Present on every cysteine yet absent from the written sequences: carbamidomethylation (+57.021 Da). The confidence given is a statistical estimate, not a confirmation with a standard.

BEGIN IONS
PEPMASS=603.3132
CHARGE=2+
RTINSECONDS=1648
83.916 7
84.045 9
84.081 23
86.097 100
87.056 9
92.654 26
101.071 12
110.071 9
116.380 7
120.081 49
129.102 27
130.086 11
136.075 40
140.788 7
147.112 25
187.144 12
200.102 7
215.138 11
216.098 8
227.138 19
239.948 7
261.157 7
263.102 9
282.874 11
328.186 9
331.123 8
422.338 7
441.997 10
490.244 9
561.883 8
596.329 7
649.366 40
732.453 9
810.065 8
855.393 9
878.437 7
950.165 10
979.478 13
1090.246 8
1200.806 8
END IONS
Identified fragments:
y_1: 147.112
y_5: 649.366
y_7: 878.437
y_8: 979.478
y_8²⁺: 490.244
b_2: 227.138
b_3: 328.186
y_1-H2O: 129.102
y_1-NH3: 130.086
internal LT-CO: 187.144
internal LT: 215.138
internal TN: 216.098
internal TND: 331.123
imm. K-NH3: 84.081
imm. L/I: 86.097
imm. N: 87.056
imm. Y: 136.075
Rank 1: [Acetyl]-ALTNDPNYKK [probable]
Formula: C53H84N14O18
Calculated monoisotopic mass: 1204.6088 Da
Precursor error: +2.5 ppm
Backbone bonds with an ion: 4 of 9
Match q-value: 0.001
Protein's organism: Sparus aurata
Measured neutral mass: 1204.612 Da

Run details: The biological material was derived from Sparus aurata. Recorded for this sample: material: skin mucus; treatment: hypoxia. The protease used was trypsin. The measurements were made on Q Exactive.